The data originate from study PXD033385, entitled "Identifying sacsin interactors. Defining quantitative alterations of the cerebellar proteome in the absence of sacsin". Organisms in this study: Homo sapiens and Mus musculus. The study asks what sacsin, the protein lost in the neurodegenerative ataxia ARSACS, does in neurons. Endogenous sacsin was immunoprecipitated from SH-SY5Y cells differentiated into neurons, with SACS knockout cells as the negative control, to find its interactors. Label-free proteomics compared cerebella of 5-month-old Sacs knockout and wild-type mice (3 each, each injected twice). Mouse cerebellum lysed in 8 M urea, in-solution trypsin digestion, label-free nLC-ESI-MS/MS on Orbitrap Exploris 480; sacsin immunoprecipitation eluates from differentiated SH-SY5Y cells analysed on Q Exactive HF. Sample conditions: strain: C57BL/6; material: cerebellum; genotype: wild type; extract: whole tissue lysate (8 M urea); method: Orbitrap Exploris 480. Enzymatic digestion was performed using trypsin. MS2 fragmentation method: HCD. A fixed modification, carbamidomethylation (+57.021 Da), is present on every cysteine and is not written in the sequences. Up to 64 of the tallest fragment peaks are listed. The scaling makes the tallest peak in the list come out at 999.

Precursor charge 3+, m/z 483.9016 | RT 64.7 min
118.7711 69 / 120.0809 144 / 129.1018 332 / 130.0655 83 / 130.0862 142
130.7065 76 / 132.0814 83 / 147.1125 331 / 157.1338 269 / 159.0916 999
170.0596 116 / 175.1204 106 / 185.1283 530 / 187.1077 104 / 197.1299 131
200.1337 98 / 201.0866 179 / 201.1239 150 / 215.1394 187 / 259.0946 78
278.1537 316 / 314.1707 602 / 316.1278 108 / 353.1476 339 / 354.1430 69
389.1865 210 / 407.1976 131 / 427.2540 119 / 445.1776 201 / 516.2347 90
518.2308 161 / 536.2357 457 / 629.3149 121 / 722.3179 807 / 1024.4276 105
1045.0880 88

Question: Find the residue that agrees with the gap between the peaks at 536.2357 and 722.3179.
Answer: The gap is 186.0822, which matches tryptophan (W), residue mass 186.0793.

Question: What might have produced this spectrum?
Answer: LAEISDVWEEMK - near certain, 99%

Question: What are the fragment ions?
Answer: 147.1125 (y1), 278.1537 (y2), 407.1976 (y3), 536.2357 (y4), 722.3179 (y5), 185.1283 (b2), 314.1707 (b3), 427.2540 (b4), 629.3149 (b6), 129.1018 (y1-H2O), 130.0862 (y1-NH3), 389.1865 (y3-H2O), 518.2308 (y4-H2O), 353.1476 (y5-NH3^2), 157.1338 (a2), 201.0866 (int. AE), 201.1239 (int. IS), 259.0946 (int. EE), 316.1278 (int. WE), 159.0916 (imm W)